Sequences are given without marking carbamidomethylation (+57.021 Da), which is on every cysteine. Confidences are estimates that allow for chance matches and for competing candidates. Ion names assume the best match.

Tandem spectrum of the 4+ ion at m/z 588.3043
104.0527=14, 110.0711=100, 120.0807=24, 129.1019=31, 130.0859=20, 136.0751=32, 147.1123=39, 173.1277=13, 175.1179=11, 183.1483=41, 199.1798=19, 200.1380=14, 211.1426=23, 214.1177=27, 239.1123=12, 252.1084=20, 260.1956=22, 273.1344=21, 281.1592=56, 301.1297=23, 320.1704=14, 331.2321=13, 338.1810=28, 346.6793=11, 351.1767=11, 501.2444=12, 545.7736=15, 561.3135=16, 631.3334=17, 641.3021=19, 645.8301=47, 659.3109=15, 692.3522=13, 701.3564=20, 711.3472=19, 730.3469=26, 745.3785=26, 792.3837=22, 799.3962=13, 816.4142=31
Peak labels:
110.07  imm(H)
645.83  b12^2
183.15  int PI-28
147.11  y1
136.08  imm(Y)
129.10  y1-18
816.41  y8
338.18  b3
730.35  b7
745.38  y7
301.13  int HY
211.14  int PI
260.20  y2
273.13  int HY-28
252.11  int HN
130.09  y1-17
711.35  b13^2
641.30  b6-18
631.33  y6
561.31  int PIVHN
659.31  b6
320.17  b3-18
104.05  imm(M)
173.13  a2
331.23  y3
692.35  int PIVHNM
799.40  y8-17
239.11  int TH
501.24  b4
351.18  int VHN
Possible identities:
1. VTHYSAAPIVHNMIANGNEALK	99%
Modified residues: none
Elemental formula: C103H164N30O31S
Monoisotopic mass: 2349.1899 Da
Precursor error: -0.8 ppm
Bonds covered: 12 of 21
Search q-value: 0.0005
Residues the ladder does not order: V1-H3, S5-A6, P8-N12, G17-E19

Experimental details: Proteins were subjected to digestion with trypsin. Fragment spectra were generated by HCD and measured on Q Exactive.